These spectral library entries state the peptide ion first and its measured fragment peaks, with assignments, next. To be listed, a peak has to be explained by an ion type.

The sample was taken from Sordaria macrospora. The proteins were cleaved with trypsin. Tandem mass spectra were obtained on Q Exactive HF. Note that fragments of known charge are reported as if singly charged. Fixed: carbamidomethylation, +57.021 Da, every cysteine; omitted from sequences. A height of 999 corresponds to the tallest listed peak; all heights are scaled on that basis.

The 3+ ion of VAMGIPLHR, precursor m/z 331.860
70.07  91 <Imm-P>
72.08  635 <Imm-V>
86.10  364 <Imm-L/I>
104.05  95 <Imm-M>
110.07  41 <Imm-H>
112.09  11 <Imm-R-17>
143.12  317 <a2>
158.09  18 <y1-17>
161.07  14 <MG-28 internal>
171.11  109 <b2>
175.09  113 <AM-28 internal>
175.12  205 <y1>
183.15  38 <IP-28 internal>
189.07  105 <MG internal>
203.09  94 <AM internal>
211.14  17 <IP internal>
260.11  182 <AMG internal>
274.16  15 <a3>
295.15  41 <y2-17>
302.15  23 <b3>
312.18  105 <y2>
318.20  10 <y5^2>
348.20  20 <PLH internal>
425.26  80 <y3>
504.30  13 <y4-18>
505.29  55 <y4-17>
522.32  999 <y4>
692.42  183 <y6>
Estimated confidence: almost certain